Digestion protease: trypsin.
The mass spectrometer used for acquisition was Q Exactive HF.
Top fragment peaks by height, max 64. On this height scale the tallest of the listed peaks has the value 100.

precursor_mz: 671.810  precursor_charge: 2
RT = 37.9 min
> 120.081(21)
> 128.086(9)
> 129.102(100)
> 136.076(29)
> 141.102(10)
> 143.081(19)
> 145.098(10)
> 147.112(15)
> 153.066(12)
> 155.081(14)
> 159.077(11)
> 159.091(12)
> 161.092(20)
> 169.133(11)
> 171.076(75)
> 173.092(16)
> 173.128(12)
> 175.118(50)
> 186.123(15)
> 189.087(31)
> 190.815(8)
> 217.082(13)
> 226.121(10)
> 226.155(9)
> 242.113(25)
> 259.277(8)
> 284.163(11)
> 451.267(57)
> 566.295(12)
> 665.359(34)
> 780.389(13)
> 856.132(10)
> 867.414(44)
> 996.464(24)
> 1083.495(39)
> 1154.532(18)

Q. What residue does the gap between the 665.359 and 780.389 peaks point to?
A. The gap comes to 115.030. The residue that fits is aspartate (D), residue mass 115.027.

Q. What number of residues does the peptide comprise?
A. It has 12 residues.

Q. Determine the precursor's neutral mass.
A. 1341.605 Da, obtained as 2 × (m/z − 1.00728).

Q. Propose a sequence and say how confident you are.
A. STASESDVDYLR - 99%

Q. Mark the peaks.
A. y1+ 175.118 | y3+ 451.267 | y4+ 566.295 | y5+ 665.359 | y6+ 780.389 | y7+ 867.414 | y8+ 996.464 | y9+ 1083.495 | y10+ 1154.532 | b2+ 189.087 | b2-H2O+ 171.076 | b3-H2O+ 242.113 | a2+ 161.092 | internal TA-CO 145.098 | internal TA-H2O 155.081 | internal AS 159.077 | internal TA 173.092 | internal SE 217.082 | Imm-Y 136.076

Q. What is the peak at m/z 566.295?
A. What appears at m/z 566.295 is y4+, namely the last 4 residues (DYLR), charge 1+.

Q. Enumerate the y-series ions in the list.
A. y1, y3, y4, y5, y6, y7, y8, y9 and y10.

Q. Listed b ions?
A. b2.

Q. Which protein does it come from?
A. Mitochondrial distribution and morphology protein 35 (IFM60648_04969, A0ABQ1AAI9, Aspergillus lentulus), residues 68 to 79.